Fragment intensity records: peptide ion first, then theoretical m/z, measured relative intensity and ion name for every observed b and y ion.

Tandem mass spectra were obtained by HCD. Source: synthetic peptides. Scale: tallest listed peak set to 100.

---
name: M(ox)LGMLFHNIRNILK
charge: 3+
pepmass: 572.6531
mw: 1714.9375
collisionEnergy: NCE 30
MZ: [147.113,260.197,261.127,318.148,435.780,504.309,577.843,634.385,643.425,672.339,699.906,728.416,756.509,784.958,870.552,1007.611,1154.679]
int: [15,8,13,5,2,12,18,18,2,3,15,100,2,19,7,4,1]
annotation: ["y1","y2","b2","b3","y7^2+","y8^2+","y9^2+","y10^2+","y5","b11^2+","y11^2+","y12^2+","y6","y13^2+","y7","y8","y9"]

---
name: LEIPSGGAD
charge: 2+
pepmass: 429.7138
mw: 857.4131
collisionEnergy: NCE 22
MZ: [134.045,205.082,243.134,503.210,616.294,654.346,725.383]
int: [94,23,100,68,46,60,28]
annotation: ["y1","y2","b2","y6","y7","b7","b8"]

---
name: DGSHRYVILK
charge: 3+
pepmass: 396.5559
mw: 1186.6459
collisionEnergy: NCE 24
MZ: [147.113,173.056,187.144,260.088,260.197,277.128,358.659,373.281,396.261,408.193,464.735,464.790,472.349,508.306,521.277,536.817,553.248,635.413,815.379,928.464]
int: [47,14,1,3,11,12,16,11,53,62,68,29,5,60,25,100,4,9,16,21]
annotation: ["y1","b2","y3^2+","b3","y2","b5^2+","b6^2+","y3","y6^2+","b7^2+","b8^2+","y7^2+","y4","y8^2+","b9^2+","y9^2+","b5","y5","b7","b8"]

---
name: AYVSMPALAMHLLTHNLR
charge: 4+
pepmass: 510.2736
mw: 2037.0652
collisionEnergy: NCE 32
MZ: [175.119,235.108,270.156,288.203,334.176,377.222,402.246,421.208,433.764,440.252,496.282,502.293,539.305,539.962,567.814,603.332,640.353,659.874,695.393,743.919,753.437,809.439,852.955,866.521,1003.580,1134.620,1205.657]
int: [3,43,1,1,3,1,4,1,2,1,62,9,8,3,8,20,18,28,28,100,21,7,15,16,13,8,5]
annotation: ["y1","b2","y4^2+","y2","b3","y6^2+","y3","b4","y7^2+","y11^3+","y13^3+","y8^2+","y4","y14^3+","y9^2+","y10^2+","y5","y11^2+","y12^2+","y13^2+","y6","y14^2+","y15^2+","y7","y8","y9","y10"]

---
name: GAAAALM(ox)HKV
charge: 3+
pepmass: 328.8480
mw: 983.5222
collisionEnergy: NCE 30
MZ: [118.086,129.066,200.103,246.181,265.641,322.183,357.702,383.240,393.221,428.739,530.276,643.360,714.397]
int: [19,100,15,71,8,36,73,83,64,18,57,51,57]
annotation: ["y1","b2","b3","y2","y4^2+","y5^2+","y6^2+","y3","y7^2+","y8^2+","y4","y5","y6"]